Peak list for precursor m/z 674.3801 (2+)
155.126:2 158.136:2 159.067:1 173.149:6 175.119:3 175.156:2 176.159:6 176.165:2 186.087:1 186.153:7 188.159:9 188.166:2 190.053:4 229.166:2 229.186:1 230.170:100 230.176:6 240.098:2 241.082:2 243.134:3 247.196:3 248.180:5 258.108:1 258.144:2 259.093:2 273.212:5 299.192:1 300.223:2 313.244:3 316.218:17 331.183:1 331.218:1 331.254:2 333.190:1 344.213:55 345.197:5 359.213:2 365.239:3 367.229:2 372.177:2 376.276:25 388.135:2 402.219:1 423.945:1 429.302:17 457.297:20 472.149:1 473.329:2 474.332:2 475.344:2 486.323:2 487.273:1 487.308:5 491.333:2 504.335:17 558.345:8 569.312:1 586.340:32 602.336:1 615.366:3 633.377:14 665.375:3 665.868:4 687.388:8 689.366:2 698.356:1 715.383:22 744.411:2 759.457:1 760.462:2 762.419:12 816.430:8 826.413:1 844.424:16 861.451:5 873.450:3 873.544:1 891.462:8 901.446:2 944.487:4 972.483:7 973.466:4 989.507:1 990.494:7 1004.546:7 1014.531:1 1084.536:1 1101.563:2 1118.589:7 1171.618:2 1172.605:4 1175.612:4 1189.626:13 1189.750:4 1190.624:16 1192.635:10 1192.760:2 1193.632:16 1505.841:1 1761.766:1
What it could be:
- [+229.1629]-NLEEEQK[+229.1629]	99%
Modified residues: a TMT 6/10/11-plex tag on the N-terminus and a TMT 6/10/11-plex tag on K7; Precursor error: +0.7 ppm; Backbone bonds with an ion: 6 of 6; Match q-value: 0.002; Source protein: Kalirin (Kalrn, P97924); Observed mass: 1346.746 Da; Stretches of unproven order: none
Marked peaks:
y(1)	376.276
y(2)	504.335
y(3)	633.377
y(4)	762.419
y(5)	891.462
y(6)	1004.546
b(1)	344.213
b(2)	457.297
b(3)	586.340
b(4)	715.383
b(5)	844.424
b(6)	972.483
y(2)-H2O	486.323
y(2)-NH3	487.308
y(3)-H2O	615.366
y(4)-H2O	744.411
y(5)-H2O	873.450
b(3)-NH3	569.312
b(4)-NH3	698.356
b(5)-H2O	826.413
a(1)	316.218
a(2)	429.302
a(3)	558.345
a(4)	687.388
a(5)	816.430
a(6)	944.487
parent-H2O²⁺	665.375
parent-NH3²⁺	665.868
int EQ-H2O	240.098
int EE-H2O	241.082
int LE	243.134
int EQ	258.108
int EE	259.093
int LEE	372.177
int EEE	388.135
cleaved tag	230.170

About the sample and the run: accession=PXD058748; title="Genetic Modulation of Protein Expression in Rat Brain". The biological material was derived from Rattus norvegicus. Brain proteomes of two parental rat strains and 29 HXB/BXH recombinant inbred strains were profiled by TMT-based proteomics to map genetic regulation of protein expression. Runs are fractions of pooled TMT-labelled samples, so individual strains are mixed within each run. Sample conditions: material: whole brain. The digest was prepared with trypsin. MS2 spectra: HCD, acquired on Orbitrap Fusion.